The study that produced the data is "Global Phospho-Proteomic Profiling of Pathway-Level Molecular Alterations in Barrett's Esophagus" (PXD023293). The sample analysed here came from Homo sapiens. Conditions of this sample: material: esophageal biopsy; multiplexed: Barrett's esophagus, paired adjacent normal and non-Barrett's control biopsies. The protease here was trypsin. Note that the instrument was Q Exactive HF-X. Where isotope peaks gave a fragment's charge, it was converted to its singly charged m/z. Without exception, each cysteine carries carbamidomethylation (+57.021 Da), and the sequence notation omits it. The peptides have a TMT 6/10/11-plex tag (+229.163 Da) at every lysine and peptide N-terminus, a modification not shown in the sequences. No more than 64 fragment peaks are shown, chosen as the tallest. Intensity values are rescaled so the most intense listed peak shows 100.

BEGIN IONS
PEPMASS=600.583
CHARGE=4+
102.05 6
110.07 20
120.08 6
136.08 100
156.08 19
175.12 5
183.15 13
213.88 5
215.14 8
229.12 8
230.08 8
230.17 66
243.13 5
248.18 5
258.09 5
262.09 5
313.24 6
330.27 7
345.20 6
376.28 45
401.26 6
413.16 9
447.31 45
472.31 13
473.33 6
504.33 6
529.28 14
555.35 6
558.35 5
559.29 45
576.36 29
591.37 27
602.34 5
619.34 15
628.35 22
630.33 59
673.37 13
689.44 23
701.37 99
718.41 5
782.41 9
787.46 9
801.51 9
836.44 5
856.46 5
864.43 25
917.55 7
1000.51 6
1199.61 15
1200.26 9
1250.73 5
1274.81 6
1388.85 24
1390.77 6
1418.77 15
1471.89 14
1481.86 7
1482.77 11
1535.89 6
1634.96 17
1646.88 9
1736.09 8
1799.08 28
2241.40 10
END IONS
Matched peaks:
Imm-E: 102.05
Imm-Y: 136.08
EL-CO internal: 215.14
VE internal: 229.12
cleaved tag: 230.17
EL internal: 243.13
M(ox)N internal: 262.09
b1+: 345.20
y1+: 376.28
y2+: 447.31
NK internal: 472.31
y3-H2O+: 558.35
b3+: 559.29
y3+: 576.36
a4+: 602.34
M(ox)NK internal: 619.34
b4+: 630.33
a5+: 673.37
y4+: 689.44
b5+: 701.37
M(ox)NKV internal: 718.41
YM(ox)NK internal: 782.41
a6+: 836.44
b6+: 864.43
y6+: 917.55
y7+: 1274.81
y8+: 1388.85
b9-CH4SO+: 1418.77
y9-CH4SO+: 1471.89
b9+: 1482.77
y9+: 1535.89
y10-CH4SO+: 1634.96
b11-CH4SO+: 1646.88
Best match: DVDAAYM(ox)NKVELEAK
Probability correct: 99%
Calculated mass: 2398.3022 Da
Intensity explained: 71%
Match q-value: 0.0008